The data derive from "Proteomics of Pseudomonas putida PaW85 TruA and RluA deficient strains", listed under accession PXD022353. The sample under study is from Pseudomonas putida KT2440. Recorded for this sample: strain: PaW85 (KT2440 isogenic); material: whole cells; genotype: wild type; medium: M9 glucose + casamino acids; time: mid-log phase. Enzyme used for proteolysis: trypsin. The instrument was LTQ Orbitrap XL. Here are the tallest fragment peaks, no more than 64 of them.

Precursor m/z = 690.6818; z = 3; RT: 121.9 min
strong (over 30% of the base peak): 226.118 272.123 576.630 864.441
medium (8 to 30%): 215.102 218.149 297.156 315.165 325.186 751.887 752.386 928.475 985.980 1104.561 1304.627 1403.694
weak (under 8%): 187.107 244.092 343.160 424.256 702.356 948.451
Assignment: VDGAPQVVAEGVSKEAAEDAK (confidence 0.99)
PTMs: none
Calculated monoisotopic mass: 2069.0277 Da
Share of listed intensity explained: 89%
Backbone bonds with an ion: 9 of 20
Observed mass: 2069.024 Da
Order taken from the database: P5-Q6, A9-V12, S13-D19, A20-K21
Assigned peaks: 187.107 (a2+); 215.102 (b2+); 218.149 (y2+); 226.118 (internal PQ); 244.092 (internal DGA); 272.123 (b3+); 297.156 (internal APQ); 315.165 (y3-H2O+); 325.186 (internal PQV); 343.160 (b4+); 424.256 (internal PQVV); 702.356 (y14++); 751.887 (y15++); 752.386 (y15++ 13C); 864.441 (y17++); 928.475 (y19++); 948.451 (y9+); 985.980 (y20++); 1304.627 (y13+); 1403.694 (y14+)